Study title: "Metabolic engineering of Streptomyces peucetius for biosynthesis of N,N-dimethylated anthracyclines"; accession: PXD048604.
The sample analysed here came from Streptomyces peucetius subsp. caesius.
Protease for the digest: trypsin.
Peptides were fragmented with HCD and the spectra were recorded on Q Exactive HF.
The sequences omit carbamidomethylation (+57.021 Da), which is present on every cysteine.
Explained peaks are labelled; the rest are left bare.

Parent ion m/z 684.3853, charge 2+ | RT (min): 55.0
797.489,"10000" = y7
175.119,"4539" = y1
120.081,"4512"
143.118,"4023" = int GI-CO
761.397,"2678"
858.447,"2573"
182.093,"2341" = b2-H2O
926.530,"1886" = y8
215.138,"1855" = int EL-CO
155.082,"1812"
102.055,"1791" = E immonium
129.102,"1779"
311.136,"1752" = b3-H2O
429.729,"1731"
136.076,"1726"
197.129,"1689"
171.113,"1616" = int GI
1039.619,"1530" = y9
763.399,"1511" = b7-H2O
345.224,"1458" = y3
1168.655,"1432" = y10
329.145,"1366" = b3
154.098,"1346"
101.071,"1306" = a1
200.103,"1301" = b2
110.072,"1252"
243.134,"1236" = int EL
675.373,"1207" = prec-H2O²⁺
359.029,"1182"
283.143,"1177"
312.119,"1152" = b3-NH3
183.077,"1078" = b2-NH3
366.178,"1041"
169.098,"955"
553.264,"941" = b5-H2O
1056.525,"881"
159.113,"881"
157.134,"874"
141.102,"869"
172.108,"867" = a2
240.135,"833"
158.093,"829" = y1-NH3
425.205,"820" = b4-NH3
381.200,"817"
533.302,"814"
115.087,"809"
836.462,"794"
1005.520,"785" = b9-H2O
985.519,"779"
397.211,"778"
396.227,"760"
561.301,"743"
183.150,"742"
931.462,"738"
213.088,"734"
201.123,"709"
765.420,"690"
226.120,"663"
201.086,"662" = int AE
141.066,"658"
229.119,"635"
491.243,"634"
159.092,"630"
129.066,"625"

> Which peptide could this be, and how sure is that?
QAELEPLLEGIR, very high

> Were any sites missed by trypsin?
Zero.

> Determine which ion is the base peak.
m/z 797.489: y7, the last 7 residues (PLLEGIR), charge 1+.